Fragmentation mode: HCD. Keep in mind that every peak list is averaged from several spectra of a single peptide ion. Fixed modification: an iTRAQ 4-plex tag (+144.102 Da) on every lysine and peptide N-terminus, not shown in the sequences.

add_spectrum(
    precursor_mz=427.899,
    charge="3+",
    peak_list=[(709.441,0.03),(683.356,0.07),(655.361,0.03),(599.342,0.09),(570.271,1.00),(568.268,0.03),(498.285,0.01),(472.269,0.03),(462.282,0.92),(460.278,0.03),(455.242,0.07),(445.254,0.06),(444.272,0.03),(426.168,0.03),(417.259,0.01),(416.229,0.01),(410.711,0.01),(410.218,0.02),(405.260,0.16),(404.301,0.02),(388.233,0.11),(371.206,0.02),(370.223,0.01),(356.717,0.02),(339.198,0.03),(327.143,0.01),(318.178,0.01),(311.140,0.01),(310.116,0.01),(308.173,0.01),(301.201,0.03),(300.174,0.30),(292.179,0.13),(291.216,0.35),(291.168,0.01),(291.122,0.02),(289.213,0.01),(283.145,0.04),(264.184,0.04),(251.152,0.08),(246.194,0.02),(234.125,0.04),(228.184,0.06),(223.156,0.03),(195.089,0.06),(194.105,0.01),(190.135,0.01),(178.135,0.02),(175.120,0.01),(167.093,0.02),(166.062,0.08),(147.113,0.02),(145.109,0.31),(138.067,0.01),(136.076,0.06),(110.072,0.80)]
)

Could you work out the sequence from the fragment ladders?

The neutral mass is 1280.675 Da for the 3+ precursor at m/z 427.899.

y series from the C-terminal end, starting value H2O + H+ (19.018):
y1 291.216: +272.198 = K(+144.10)
y2 405.260: +114.044 = N
y3 462.282: +57.022 = G
y4 599.342: +137.060 = H
Gap between the last y ion and the whole peptide (MH+): 682.34 = a gap of unknown composition

b ions: N-terminus first, starting mass one proton (1.007):
b1 292.179: +291.172 = F with the terminal +144.10
b2 455.242: +163.063 = Y
b3 570.271: +115.029 = D
b4 683.356: +113.085 = L/I

The matched peptide is FYDIHGNK, calculated mass 1280.676 Da. Caveat: nothing in these steps tells L from I.

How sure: firm
Labelled peaks: 291.216 (y_1+) | 405.260 (y_2+) | 462.282 (y_3+) | 599.342 (y_4+) | 300.174 (y_4++) | 356.717 (y_5++) | 292.179 (b_1+) | 455.242 (b_2+) | 570.271 (b_3+) | 683.356 (b_4+) | 410.711 (b_5++) | 388.233 (y_2-NH3+) | 444.272 (y_3-H2O+) | 445.254 (y_3-NH3+) | 264.184 (a_1+) | 655.361 (a_4+) | 167.093 (int(HG-CO)) | 195.089 (int(HG)) | 223.156 (int(IH-CO)) | 251.152 (int(IH)) | 308.173 (int(IHG)) | 110.072 (Imm-H) | 136.076 (Imm-Y) | 145.109 (cleaved tag)